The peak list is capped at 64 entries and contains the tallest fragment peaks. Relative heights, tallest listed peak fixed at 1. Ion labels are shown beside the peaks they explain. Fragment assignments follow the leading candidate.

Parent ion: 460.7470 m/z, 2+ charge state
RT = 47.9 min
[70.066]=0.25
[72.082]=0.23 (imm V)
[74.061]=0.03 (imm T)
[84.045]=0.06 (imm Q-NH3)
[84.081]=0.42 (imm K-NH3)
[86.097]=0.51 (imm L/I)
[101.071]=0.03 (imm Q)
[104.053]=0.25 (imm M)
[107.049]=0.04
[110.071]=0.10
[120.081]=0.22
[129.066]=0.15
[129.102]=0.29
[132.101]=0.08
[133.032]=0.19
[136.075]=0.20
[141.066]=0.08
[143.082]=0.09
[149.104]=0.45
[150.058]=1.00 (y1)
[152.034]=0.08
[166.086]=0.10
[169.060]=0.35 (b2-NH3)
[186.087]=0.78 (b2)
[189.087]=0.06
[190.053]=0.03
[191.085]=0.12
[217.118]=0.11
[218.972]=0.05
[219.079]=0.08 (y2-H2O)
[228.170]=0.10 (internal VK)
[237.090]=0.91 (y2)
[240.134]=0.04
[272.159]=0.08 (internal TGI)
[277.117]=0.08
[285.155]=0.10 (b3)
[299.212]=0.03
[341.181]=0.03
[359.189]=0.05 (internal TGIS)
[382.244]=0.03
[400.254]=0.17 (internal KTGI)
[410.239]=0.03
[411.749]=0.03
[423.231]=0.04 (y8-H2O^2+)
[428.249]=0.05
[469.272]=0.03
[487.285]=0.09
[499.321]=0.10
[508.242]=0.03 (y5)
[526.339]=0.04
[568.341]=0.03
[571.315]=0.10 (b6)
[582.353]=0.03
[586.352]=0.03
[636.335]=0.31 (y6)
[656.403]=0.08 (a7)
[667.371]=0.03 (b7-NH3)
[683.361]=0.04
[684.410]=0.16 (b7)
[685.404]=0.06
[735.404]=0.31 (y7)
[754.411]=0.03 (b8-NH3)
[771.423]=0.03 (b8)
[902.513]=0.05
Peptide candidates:
1) GQVKTGISM | confident
PTMs: none | Monoisotopic mass: 919.4797 Da | Error: -0.3 ppm | Matched intensity: 64% | Protein: Zinc finger protein 507 (ZNF507, Q8TCN5) | Species: Homo sapiens | Precursor neutral mass: 919.479 Da

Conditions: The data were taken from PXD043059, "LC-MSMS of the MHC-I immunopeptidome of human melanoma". organism=Homo sapiens. The study maps the MHC class I immunopeptidome of human melanoma to identify tumor antigens for immunotherapy. HLA class I-bound peptides were immunopurified and sequenced by LC-MS/MS, and the peptides were identified against sample-specific databases built from RNA-sequencing. The deposited runs come from several melanoma samples (cell lines or tumor tissues), each injected once or twice, with no treatment groups. The sample: extract: MHC class I immunoprecipitated peptides. The experiment did not involve protease digestion of the sample. The measurements were made on orbitrap.